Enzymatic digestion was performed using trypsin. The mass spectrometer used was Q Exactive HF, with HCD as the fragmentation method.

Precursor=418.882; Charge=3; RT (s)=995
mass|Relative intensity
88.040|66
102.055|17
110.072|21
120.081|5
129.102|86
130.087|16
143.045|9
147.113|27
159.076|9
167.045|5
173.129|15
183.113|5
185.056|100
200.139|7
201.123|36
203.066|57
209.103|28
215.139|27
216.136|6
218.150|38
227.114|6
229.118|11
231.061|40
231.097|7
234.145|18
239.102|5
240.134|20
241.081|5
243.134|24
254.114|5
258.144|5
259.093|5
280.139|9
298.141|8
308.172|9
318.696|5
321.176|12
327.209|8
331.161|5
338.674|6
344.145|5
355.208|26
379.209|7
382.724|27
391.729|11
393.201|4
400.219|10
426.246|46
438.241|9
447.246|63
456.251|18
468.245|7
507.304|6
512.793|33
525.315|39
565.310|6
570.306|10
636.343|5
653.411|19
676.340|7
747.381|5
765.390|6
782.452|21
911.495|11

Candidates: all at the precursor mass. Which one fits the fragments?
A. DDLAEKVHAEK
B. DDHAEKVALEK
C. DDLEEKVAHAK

Selected: C, DDLEEKVAHAK. The matched b and y ions number 7 for A, 4 for B and 15 for C.

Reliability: 99%
Labelled peaks:
a1: 88.04
immonium E: 102.06
immonium H: 110.07
y1-H2O: 129.10
y1-NH3: 130.09
y1: 147.11
y2-H2O: 200.14
y2-NH3: 201.12
a2: 203.07
AH internal: 209.10
LE-CO internal: 215.14
y2: 218.15
DL internal: 229.12
b2: 231.06
EE-CO internal: 231.10
EK-H2O internal: 240.13
EE-H2O internal: 241.08
LE internal: 243.13
EK internal: 258.14
EE internal: 259.09
AHA internal: 280.14
VAH internal: 308.17
y6-NH3++: 318.70
y6++: 327.21
b3: 344.15
y3: 355.21
VAHA internal: 379.21
y7-H2O++: 382.72
y7++: 391.73
y4: 426.25
y8-H2O++: 447.25
y8++: 456.25
y9++: 512.79
y5: 525.32
y10++: 570.31
y6: 653.41
y7: 782.45
y8: 911.50